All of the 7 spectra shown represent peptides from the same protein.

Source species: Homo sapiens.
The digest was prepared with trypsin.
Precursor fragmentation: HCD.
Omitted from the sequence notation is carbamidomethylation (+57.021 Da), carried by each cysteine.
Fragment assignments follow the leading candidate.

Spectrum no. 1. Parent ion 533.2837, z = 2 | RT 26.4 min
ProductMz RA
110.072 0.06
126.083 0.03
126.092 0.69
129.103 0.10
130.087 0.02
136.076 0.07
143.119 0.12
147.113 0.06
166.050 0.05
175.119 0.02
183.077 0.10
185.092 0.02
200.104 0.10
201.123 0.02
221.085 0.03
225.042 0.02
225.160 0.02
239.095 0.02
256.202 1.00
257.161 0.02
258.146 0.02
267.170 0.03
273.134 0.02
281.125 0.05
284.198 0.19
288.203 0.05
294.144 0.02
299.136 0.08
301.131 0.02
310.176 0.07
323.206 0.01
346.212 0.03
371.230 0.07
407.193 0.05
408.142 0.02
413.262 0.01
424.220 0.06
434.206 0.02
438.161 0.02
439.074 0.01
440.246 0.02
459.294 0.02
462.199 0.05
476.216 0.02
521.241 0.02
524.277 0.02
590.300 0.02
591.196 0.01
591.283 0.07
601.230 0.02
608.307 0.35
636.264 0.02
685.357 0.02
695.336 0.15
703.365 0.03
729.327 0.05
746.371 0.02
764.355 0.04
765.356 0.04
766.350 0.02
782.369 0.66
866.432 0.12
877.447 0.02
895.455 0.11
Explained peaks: y1 +K 147.113; y2 +Y 310.176; y3 +N 424.220; y5 +PS 608.307; y6 +S 695.336; y7 +S 782.369; y8 +L 895.455; b2 +(ac)-KL 284.198; b3 +S 371.230; y1-H2O 129.103; y1-NH3 130.087; y3-NH3 407.193; y5-H2O 590.300; y5-NH3 591.283; y7-H2O 764.355; y8-H2O 877.447; b2-NH3 267.170; a1 143.119; a2 256.202; p-H2O++ 524.277; internal-SP 185.092; internal-LS 201.123; internal-PSN-H2O 281.125; internal-PSN 299.136; internal-PSNY 462.199; imm. Y 136.076
Proposed peptides:
* (ac)-KLSSPSNYK | 0.95
* K(ac)LSSPSNYK | 0.05

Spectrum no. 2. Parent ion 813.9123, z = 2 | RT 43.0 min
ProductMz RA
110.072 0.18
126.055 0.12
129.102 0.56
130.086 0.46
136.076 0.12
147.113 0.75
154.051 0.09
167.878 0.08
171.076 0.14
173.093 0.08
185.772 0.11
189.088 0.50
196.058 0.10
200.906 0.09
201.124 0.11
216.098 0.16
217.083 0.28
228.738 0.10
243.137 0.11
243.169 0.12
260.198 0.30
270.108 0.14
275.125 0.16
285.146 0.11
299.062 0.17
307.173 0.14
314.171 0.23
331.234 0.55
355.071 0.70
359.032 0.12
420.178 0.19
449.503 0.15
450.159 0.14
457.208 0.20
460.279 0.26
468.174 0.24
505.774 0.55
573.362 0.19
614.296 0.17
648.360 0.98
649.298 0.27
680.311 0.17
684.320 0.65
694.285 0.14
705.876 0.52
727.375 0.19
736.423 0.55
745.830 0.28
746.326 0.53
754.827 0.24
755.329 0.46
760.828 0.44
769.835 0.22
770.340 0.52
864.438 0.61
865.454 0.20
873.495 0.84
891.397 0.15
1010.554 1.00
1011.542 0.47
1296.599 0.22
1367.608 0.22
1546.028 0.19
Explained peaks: y1 +K 147.113; y2 +L 260.198; y3 +A 331.234; y4 +E 460.279; y5 +L 573.362; y6 +Y 736.423; y7 +H 873.495; y8 +H 1010.554; y8++ 505.774; y11++ +TAI 648.360; y12++ +N(deam) 705.876; b2 +SE 217.083; b8 891.397; b11 +YLE 1296.599; b12 +A 1367.608; b12++ 684.320; y1-H2O 129.102; y1-NH3 130.086; y2-NH3 243.169; a2 189.088; internal-TA 173.093; internal-LE 243.137; internal-HH 275.125; internal-LEA 314.171; imm. H 110.072; imm. Y 136.076
Proposed peptides:
* SEN(deam)TAIHHYLEALK | 0.99

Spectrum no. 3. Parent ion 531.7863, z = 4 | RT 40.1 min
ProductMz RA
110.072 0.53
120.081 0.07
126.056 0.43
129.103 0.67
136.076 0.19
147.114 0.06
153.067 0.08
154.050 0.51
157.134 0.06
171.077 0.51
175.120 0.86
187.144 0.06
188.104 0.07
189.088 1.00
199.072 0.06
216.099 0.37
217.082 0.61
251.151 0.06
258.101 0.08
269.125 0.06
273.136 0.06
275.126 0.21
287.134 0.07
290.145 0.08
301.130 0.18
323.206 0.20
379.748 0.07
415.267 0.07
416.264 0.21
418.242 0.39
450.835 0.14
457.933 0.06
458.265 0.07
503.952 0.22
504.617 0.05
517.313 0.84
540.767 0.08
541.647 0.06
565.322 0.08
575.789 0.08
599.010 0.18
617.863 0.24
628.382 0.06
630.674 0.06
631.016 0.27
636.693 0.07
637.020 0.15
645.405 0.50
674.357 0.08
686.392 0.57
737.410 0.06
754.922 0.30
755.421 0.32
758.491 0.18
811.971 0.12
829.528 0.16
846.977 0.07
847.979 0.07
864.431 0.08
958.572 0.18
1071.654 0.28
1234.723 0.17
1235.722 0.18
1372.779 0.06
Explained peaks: y1 +R 175.120; y2 +D 290.145; y3 +K 418.242; y4 +V 517.313; y5 +K 645.405; y5++ 323.206; y6 +L 758.491; y6++ 379.748; y7 +A 829.528; y7++ 415.267; y8 +E 958.572; y9 +L 1071.654; y10 +Y 1234.723; y10++ 617.863; y11++ +H 686.392; y11+++ 457.933; y12++ +H 754.922; y14++ +AI 846.977; y16+++ +NT 636.693; b2 +SE 217.082; y5-NH3 628.382; b2-H2O 199.072; a2 189.088; internal-NT-CO 188.104; internal-NT 216.099; internal-IH 251.151; internal-NTA-H2O 269.125; internal-HY-CO 273.136; internal-HH 275.126; internal-NTA 287.134; internal-HY 301.130; imm. H 110.072; imm. Y 136.076; y11+++ 13C 458.265; y12++ 13C 755.421; y10 13C 1235.722
Proposed peptides:
* SENTAIHHYLEALKVKDR | 0.99

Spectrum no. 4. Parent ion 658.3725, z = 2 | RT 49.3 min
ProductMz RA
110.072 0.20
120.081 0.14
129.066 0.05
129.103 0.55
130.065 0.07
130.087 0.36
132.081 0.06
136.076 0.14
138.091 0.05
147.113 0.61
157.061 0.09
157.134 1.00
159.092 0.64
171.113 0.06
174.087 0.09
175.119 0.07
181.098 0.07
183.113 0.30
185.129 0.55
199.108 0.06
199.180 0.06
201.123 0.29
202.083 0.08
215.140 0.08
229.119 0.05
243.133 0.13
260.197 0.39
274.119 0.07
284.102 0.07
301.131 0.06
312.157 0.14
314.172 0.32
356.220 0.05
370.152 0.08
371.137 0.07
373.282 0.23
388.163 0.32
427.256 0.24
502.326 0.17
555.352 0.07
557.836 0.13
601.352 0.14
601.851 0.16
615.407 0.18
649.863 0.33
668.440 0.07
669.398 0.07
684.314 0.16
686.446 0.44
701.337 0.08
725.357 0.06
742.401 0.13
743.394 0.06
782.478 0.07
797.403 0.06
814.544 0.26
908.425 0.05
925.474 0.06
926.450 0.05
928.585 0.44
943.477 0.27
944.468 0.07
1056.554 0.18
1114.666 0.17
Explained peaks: y1 +K 147.113; y2 +L 260.197; y3 +L 373.282; y4 +E 502.326; y5 +L 615.407; y6 +A 686.446; y7 +K 814.544; y8 +N 928.585; y9 +W 1114.666; y9++ 557.836; y10++ +S 601.352; b2 +NS 202.083; b3 +W 388.163; b6 +NKA 701.337; b9 +LEL 1056.554; y1-H2O 129.103; y1-NH3 130.087; y6-H2O 668.440; b3-H2O 370.152; b3-NH3 371.137; b6-NH3 684.314; b7-NH3 797.403; a2 174.087; p-NH3++ 649.863; internal-AL-CO 157.134; internal-AL 185.129; internal-LE-CO 215.140; internal-LE 243.133; internal-SW 274.119; internal-WN 301.131; internal-ALE 314.172; internal-LEL 356.220; internal-ALEL 427.256; imm. W 159.092; y10++ 13C 601.851
Proposed peptides:
* NSWNKALELLK | 0.99

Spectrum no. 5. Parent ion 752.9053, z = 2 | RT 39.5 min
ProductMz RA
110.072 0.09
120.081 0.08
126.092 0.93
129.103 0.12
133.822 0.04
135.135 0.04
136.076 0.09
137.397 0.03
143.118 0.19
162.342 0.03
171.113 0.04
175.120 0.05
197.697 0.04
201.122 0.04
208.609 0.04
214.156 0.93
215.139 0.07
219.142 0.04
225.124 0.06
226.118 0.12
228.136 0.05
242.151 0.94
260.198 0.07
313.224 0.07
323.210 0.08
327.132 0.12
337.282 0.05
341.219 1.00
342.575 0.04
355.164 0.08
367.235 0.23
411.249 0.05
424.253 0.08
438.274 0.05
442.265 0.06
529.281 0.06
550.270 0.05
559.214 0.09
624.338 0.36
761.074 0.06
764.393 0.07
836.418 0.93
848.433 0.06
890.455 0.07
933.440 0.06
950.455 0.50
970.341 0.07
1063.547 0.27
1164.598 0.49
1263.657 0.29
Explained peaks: y2 +IK 260.198; y5 +NSY 624.338; y7 +PD 836.418; y8 +N 950.455; y9 +L 1063.547; y10 +T 1164.598; y11 +V 1263.657; b1 +(ac)-K 171.113; b2 +A 242.151; b3 +V 341.219; b4 +T 442.265; y1-H2O 129.103; y8-NH3 933.440; b2-NH3 225.124; b3-H2O 323.210; b4-H2O 424.253; a1 143.118; a2 214.156; a3 313.224; internal-VT 201.122; internal-TL 215.139; internal-LN 228.136; internal-NPD 327.132; imm. Y 136.076
Proposed peptides:
* (ac)-KAVTLNPDNSYIK | 0.90
* K(ac)AVTLNPDNSYIK | 0.10

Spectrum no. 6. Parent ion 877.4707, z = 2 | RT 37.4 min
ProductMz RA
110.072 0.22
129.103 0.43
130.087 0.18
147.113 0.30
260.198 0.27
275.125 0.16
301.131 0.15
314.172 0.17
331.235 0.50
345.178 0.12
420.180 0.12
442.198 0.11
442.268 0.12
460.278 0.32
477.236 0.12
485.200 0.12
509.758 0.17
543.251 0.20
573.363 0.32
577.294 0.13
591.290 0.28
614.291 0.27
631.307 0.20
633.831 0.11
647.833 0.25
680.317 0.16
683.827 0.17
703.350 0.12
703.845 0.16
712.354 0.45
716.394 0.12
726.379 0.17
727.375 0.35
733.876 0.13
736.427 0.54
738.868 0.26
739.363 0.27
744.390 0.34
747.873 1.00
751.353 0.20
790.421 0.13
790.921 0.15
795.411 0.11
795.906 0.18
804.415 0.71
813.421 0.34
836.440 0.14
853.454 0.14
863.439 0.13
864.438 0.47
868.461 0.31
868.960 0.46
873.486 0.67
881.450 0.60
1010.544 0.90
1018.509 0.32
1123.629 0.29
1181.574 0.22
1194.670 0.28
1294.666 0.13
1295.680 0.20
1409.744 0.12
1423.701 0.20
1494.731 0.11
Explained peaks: y1 +K 147.113; y2 +L 260.198; y3 +A 331.235; y4 +E 460.278; y5 +L 573.363; y6 +Y 736.427; y7 +H 873.486; y8 +H 1010.544; y9 +I 1123.629; y10 +A 1194.670; y14++ 813.421; b3 +KSE 345.178; b6 +NTA 631.307; b7 +I 744.390; b8 +H 881.450; b9 +H 1018.509; b9++ 509.758; b10 +Y 1181.574; b10++ 591.290; b11 +L 1294.666; b11++ 647.833; b12 +E 1423.701; b12++ 712.354; b13 +A 1494.731; b13++ 747.873; b14++ +L 804.415; y1-H2O 129.103; y1-NH3 130.087; y4-H2O 442.268; b4-NH3 442.198; b7-H2O 726.379; b8-H2O 863.439; b12-H2O++ 703.350; b12-NH3++ 703.845; b13-H2O++ 738.868; b13-NH3++ 739.363; b14-H2O++ 795.411; b14-NH3++ 795.906; a7 716.394; a8 853.454; p-H2O++ 868.461; p-NH3++ 868.960; internal-HH 275.125; internal-HY 301.131; internal-LEA 314.172; internal-YLEA 477.236; imm. H 110.072; b11 13C 1295.680
Proposed peptides:
* KSENTAIHHYLEALK | 0.99

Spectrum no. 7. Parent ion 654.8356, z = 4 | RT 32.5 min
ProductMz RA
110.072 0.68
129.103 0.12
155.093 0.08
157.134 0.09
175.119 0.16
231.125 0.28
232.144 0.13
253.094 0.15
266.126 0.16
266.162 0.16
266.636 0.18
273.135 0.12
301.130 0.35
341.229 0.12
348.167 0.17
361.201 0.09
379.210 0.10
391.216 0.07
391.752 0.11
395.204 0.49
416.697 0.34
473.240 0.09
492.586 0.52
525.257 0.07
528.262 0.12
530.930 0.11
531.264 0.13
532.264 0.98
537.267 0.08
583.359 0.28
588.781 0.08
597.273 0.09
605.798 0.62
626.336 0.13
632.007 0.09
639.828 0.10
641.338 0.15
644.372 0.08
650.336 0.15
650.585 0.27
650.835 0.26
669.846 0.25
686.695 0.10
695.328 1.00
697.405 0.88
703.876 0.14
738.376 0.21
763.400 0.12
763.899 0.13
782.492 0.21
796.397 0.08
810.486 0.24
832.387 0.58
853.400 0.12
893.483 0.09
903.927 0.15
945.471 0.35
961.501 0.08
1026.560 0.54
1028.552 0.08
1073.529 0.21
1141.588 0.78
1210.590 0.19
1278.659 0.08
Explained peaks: y1 +R 175.119; y2 +G 232.144; y3 +Y 395.204; y4 +H 532.264; y4++ 266.636; y5 +Y 695.328; y5++ 348.167; y6 +H 832.387; y6++ 416.697; y7 +I 945.471; y7++ 473.240; y8 +Q 1073.529; y8++ 537.267; y9 +H 1210.590; y9++ 605.798; y10++ +K 669.846; y11++ +H 738.376; y11+++ 492.586; y12+++ +D 530.930; y13++ +D 853.400; y14++ +T 903.927; b3 +ALR 341.229; b5 +LE 583.359; b6 +N 697.405; b7 +I 810.486; b9 +TD 1026.560; b10 +D 1141.588; b11 +H 1278.659; b11++ 639.828; b12++ +K 703.876; b16++ 961.501; b16+++ 641.338; b13-H2O++ 763.400; b13-NH3++ 763.899; a2 157.134; a7 782.492; p-H2O++++ 650.336; p-NH3++++ 650.585; internal-DH 253.094; internal-HQ 266.126; internal-HK 266.162; internal-HY-CO 273.135; internal-HY 301.130; internal-HQI 379.210; imm. H 110.072; y12+++ 13C 531.264; p-NH3++++ 13C 650.835
Proposed peptides:
* ALRLENITDDHKHQIHYHYGR | 0.99

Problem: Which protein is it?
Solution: Interferon-induced protein with tetratricopeptide repeats 5 (IFIT5, Q13325).

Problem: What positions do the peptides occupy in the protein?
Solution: KLSSPSNYK (126-134), KAVTLNPDNSYIK (206-218), NSWNKALELLK (263-273), ALRLENITDDHKHQIHYHYGR (364-384), KSENTAIHHYLEALK (391-405), SENTAIHHYLEALK (392-405), SENTAIHHYLEALKVKDR (392-409).

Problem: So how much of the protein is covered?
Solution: 73 out of 482 residues (15%).